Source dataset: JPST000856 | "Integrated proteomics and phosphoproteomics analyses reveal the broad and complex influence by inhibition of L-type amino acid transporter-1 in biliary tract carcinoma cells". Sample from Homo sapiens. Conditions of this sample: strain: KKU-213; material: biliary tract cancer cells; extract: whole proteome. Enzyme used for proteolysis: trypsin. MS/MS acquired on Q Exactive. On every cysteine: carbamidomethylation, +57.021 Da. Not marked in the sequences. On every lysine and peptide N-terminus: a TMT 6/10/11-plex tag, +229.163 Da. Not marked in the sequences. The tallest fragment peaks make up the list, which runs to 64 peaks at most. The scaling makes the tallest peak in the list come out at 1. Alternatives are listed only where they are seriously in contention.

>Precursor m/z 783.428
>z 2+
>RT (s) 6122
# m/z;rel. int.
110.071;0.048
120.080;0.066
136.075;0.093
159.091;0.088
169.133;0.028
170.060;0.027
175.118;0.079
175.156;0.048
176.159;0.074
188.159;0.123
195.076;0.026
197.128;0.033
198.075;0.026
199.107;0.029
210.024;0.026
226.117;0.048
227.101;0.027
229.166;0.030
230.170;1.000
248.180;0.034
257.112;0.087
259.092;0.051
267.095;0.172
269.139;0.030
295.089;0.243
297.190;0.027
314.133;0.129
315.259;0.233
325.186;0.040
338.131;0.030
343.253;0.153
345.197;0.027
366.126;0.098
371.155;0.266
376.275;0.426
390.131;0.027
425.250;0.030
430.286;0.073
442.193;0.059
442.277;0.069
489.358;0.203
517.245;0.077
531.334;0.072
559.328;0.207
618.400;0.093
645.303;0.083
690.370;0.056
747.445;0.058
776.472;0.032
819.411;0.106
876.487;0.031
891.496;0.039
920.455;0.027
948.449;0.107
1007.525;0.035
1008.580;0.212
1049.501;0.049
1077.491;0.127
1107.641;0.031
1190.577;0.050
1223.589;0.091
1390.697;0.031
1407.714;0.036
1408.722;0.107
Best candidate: ISEMEEELK (0.99)
Mods: only the fixed ones; Backbone bonds with an ion: 8 of 8; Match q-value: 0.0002; From protein: Protein phosphatase 1 regulatory subunit 12A (PPP1R12A, O14974); Protein positions: 994-1002; Order taken from the database: none
Marked peaks: 376.275: y1, 489.358: y2, 618.400: y3, 747.445: y4, 876.487: y5, 1007.525: y6, 1223.589: y8, 343.253: b1, 430.286: b2, 559.328: b3, 690.370: b4, 819.411: b5, 948.449: b6, 1077.491: b7, 1190.577: b8, 315.259: a1, 531.334: a3, 920.455: a6, 1049.501: a7, 390.131: internal EME, 230.170: whole tag